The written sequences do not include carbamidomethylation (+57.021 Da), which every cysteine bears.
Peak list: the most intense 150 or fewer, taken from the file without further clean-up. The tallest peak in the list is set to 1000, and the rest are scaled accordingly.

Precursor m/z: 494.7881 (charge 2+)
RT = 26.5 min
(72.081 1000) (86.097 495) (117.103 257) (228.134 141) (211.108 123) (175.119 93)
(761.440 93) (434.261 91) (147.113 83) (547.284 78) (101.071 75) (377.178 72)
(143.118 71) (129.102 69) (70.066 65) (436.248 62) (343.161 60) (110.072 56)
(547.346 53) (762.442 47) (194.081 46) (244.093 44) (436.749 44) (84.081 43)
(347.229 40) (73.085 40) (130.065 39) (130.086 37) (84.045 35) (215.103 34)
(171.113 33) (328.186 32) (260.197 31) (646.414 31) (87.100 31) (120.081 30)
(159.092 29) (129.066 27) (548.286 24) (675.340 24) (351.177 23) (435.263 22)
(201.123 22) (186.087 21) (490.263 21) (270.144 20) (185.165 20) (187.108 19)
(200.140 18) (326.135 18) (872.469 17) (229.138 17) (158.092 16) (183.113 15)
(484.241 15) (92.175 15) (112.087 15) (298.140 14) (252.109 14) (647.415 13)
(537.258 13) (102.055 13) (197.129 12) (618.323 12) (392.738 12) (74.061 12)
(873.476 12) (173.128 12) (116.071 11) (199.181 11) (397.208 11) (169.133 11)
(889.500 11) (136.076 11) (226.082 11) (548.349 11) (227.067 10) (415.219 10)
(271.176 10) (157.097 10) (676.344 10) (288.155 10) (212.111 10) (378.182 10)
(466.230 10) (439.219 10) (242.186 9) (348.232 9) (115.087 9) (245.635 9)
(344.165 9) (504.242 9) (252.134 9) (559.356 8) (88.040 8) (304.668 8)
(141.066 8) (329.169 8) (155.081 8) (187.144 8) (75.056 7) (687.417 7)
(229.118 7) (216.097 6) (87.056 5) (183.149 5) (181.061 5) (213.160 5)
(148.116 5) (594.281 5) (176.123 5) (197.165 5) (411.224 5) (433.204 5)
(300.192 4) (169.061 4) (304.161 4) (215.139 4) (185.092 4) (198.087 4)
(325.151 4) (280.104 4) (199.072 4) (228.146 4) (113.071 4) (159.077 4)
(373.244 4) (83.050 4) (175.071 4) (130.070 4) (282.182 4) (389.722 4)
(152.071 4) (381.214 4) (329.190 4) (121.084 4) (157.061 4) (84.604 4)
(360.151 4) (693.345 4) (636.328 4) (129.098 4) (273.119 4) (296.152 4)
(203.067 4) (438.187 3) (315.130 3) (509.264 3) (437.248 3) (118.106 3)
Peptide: VQDVLSSLK (prob. 99%)
Modified residues: none
Elemental formula: C43H77N11O15
Calculated monoisotopic mass: 987.5601 Da
Matched intensity: 67%
Source protein: Phage shock protein A (pspA, B6ERA4)
Position in protein: 97-105
Taxon: Aliivibrio salmonicida
Observed mass: 987.562 Da
Assignments:
72.081 immonium V
73.085 immonium V M+1
84.045 immonium Q-NH3
84.081 immonium K-NH3
86.097 immonium L/I
87.100 immonium L/I M+1
88.040 immonium D
101.071 immonium Q
129.102 y(1)-H2O
130.086 y(1)-NH3
147.113 y(1)
148.116 y(1) M+1
157.061 internal-SS-H2O
173.128 internal-LS-CO
175.071 internal-SS
183.113 internal-LS-H2O
185.165 internal-VL-CO
187.108 internal-DV-CO
200.140 a(2)
201.123 internal-LS
211.108 b(2)-NH3
212.111 b(2)-NH3 M+1
213.160 internal-VL
215.103 internal-DV
216.097 internal-QD-CO
228.134 b(2)
229.138 b(2) M+1
242.186 y(2)-H2O
244.093 internal-QD
260.197 y(2)
270.144 internal-LSS-H2O
282.182 internal-VLS-H2O
288.155 internal-LSS
300.192 internal-VLS
325.151 b(3)-H2O
326.135 b(3)-NH3
328.186 internal-DVL
329.190 internal-DVL M+1
343.161 b(3)
344.165 b(3) M+1
347.229 y(3)
348.232 y(3) M+1
415.219 internal-DVLS
434.261 y(4)
435.263 y(4) M+1
436.248 y(8)-H2O 2+
436.749 y(8)-H2O 2+ M+1
437.248 y(8)-H2O 2+ M+2
547.346 y(5)
548.349 y(5) M+1
646.414 y(6)
647.415 y(6) M+1
761.440 y(7)
762.442 y(7) M+1
872.469 y(8)-NH3
873.476 y(8)-NH3 M+1
889.500 y(8)
Further peaks fit a co-eluting peptide: VNHWVGLGAGLSDR [z=3] - y(1) 175.119, b(3) 351.177, y(3) 377.178, y(4) 490.263, b(4) 537.258, y(5) 547.284, y(6) 618.323, b(5) 636.328, y(7) 675.340, b(6) 693.345

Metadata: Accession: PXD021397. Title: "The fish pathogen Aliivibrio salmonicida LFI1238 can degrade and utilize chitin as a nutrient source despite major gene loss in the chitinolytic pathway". The sample material stems from Aliivibrio salmonicida LFI1238. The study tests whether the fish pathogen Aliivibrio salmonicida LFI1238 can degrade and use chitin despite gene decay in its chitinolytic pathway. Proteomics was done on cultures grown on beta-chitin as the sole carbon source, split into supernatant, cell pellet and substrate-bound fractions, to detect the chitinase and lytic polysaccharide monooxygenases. Recorded for this sample: strain: LFI1238; medium: minimal medium with 1% beta-chitin as sole carbon source; time: mid-exponential phase. The proteins underwent trypsin digestion. Instrument: Q Exactive; fragmentation: HCD.